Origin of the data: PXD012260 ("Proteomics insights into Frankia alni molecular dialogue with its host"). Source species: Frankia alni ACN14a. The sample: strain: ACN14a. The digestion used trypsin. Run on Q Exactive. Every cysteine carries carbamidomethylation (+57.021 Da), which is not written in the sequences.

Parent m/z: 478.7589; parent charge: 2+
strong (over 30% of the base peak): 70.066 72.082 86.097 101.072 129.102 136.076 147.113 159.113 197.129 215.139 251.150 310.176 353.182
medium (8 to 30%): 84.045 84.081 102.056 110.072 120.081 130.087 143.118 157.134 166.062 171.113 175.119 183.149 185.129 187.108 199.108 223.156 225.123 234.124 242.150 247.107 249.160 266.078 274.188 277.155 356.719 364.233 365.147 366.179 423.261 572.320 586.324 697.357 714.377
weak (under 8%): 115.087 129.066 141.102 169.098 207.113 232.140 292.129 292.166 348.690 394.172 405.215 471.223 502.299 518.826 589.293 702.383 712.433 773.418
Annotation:
84.045  E-H2O immonium
84.081  K-NH3 immonium
86.097  L/I immonium
101.072  Q immonium
102.056  a1
129.102  y1-H2O
130.087  y1-NH3
136.076  Y immonium
147.113  y1
215.139  a2
225.123  b2-H2O
292.166  y2-H2O
310.176  y2
353.182  b3-H2O
405.215  int(LQY)
423.261  y3
586.324  y4
697.357  y5-NH3
714.377  y5
Peptide call: ELQYLYK - 0.99
Calculated monoisotopic mass: 955.5015 Da
Precursor error: +1.8 ppm
Backbone bonds with an ion: 5 of 6
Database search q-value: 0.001
Organism: Frankia alni
Measured neutral mass: 955.503 Da
Residues whose order the peaks leave open: E1-L2